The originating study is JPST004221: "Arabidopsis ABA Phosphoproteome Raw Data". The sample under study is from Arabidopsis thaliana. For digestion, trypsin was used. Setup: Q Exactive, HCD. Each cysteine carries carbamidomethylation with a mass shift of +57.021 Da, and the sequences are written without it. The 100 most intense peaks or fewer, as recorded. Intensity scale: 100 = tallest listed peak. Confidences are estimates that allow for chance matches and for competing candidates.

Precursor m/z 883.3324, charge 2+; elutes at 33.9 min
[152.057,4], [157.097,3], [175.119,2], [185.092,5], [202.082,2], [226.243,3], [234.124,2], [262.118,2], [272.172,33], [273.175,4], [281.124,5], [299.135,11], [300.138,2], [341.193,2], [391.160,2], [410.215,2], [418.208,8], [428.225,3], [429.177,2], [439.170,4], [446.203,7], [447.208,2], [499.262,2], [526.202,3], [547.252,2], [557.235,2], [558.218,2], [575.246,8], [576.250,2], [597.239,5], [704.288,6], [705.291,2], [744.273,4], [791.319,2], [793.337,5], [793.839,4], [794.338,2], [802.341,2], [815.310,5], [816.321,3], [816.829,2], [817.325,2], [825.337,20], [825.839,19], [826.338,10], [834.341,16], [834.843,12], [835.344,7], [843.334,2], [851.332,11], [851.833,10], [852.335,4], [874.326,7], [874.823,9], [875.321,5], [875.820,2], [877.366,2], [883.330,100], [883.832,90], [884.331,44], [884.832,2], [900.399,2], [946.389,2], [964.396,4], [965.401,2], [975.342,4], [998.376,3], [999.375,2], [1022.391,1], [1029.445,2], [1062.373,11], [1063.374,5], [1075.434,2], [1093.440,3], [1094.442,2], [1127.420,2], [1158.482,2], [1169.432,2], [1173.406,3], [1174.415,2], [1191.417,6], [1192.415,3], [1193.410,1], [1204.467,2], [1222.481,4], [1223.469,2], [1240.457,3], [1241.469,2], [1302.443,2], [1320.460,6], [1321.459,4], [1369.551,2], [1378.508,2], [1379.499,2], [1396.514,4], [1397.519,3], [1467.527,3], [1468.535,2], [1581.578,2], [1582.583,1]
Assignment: PSNFEESCAM(ox)ASS(ph)PR
Estimated probability: 99%
Modified residues: oxidation on M10 and phosphorylation on S13
Chemical formula: C67H105N20O30PS2
Precursor mass error: +1.0 ppm
Share of listed intensity explained: 86%
Bond coverage: 13 of 14
Neutral mass: 1764.650 Da
Ion assignments:
157.097: a2
175.119: y1
185.092: b2
202.082: SN internal
234.124: NF-CO internal
262.118: NF internal
272.172: y2
273.175: y2 isotope
281.124: b3-H2O
299.135: b3
300.138: b3 isotope
341.193: y3-H3PO4
391.160: NFE internal
418.208: a4
428.225: y4-H3PO4
429.177: b4-NH3
439.170: y3
446.203: b4
447.208: b4 isotope
499.262: y5-H3PO4
526.202: y4
547.252: a5
557.235: b5-H2O
558.218: b5-NH3
575.246: b5
576.250: b5 isotope
597.239: y5
704.288: b6
705.291: b6 isotope
744.273: y6
791.319: b7
815.310: y7
816.321: y7 isotope
817.325: y7 2nd isotope
834.341: precursor-H3PO4++
834.843: precursor-H3PO4++ isotope
835.344: precursor-H3PO4++ 2nd isotope
851.332: precursor-CH4SO++
851.833: precursor-CH4SO++ isotope
852.335: precursor-CH4SO++ 2nd isotope
874.326: precursor-H2O++
874.823: precursor-NH3++
875.321: precursor-NH3++ isotope
875.820: precursor-NH3++ 2nd isotope
877.366: y8-H3PO4
883.330: precursor++
883.832: precursor++ isotope
884.331: precursor++ 2nd isotope
884.832: precursor++ 3rd isotope
964.396: y9-H3PO4
965.401: y9-H3PO4 isotope
975.342: y8
998.376: y9-CH4SO
999.375: y9-CH4SO isotope
1022.391: b9
1062.373: y9
1063.374: y9 isotope
1093.440: y10-H3PO4
1094.442: y10-H3PO4 isotope
1127.420: y10-CH4SO
1169.432: b10
1173.406: y10-H2O
1174.415: y10-H2O isotope
1191.417: y10
1192.415: y10 isotope
1193.410: y10 2nd isotope
1222.481: y11-H3PO4
1240.457: b11
1241.469: b11 isotope
1302.443: y11-H2O
1320.460: y11
1321.459: y11 isotope
1369.551: y12-H3PO4
1396.514: b13-H3PO4
1397.519: b13-H3PO4 isotope
1467.527: y12
1468.535: y12 isotope
1581.578: y13
1582.583: y13 isotope